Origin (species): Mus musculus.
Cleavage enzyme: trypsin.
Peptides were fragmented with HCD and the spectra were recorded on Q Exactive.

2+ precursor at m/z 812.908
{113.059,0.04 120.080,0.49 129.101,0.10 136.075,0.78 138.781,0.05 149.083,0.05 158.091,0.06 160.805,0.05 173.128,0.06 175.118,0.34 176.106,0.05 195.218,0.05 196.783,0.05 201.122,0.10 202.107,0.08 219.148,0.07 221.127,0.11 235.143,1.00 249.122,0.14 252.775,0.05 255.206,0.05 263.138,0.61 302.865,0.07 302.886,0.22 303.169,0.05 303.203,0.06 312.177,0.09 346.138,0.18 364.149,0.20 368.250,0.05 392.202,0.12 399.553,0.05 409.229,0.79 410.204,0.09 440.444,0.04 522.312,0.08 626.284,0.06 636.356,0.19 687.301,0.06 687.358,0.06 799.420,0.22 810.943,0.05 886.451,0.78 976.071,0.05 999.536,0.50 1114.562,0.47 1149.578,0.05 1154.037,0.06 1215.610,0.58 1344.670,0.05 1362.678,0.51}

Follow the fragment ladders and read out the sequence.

In neutral form, the 2+ precursor at m/z 812.908 has a mass of 1623.801 Da.

y ladder, starting at 19.018 for water plus a proton, read from the C-terminus:
y1 175.118: +156.100 = R
y2 312.177: +137.059 = H
y3 409.229: +97.052 = P
y4 522.312: +113.083 = L/I
y5 636.356: +114.044 = N
y6 799.420: +163.064 = Y
y7 886.451: +87.031 = S
y8 999.536: +113.085 = L/I
y9 1114.562: +115.026 = D
y10 1215.610: +101.048 = T
y11 1362.678: +147.068 = F
Spacing between the final y ion and MH+: 262.13 = a gap, perhaps V + Y

Take a proton (1.007) as the start and read the b series from the N-terminus:
b2 263.138: +262.131 = a gap, perhaps V + Y
b3 410.204: +147.066 = F
b5 626.284: +216.080 = a gap, perhaps D + T, or E + S

Partial sequence: <262.131>FTDLSYNLPHR. Leu and Ile weigh the same, so both are written L.

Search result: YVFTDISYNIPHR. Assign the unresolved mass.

- YV: calculated 262.132, observed 262.131
Whole peptide: calculated 1623.805 Da, measured 1623.801.

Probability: 0.99
Peaks accounted for: 120.080 is imm(F); 136.075 is imm(Y); 158.091 is y1-NH3; 173.128 is int(IS-CO); 175.118 is y1; 201.122 is int(IS); 221.127 is int(FT-CO); 235.143 is a2; 249.122 is int(FT); 263.138 is b2; 312.177 is y2; 346.138 is int(FTD-H2O); 364.149 is int(FTD); 409.229 is y3; 410.204 is b3; 522.312 is y4; 626.284 is b5; 636.356 is y5; 799.420 is y6; 886.451 is y7; 999.536 is y8; 1114.562 is y9; 1215.610 is y10; 1344.670 is y11-H2O; 1362.678 is y11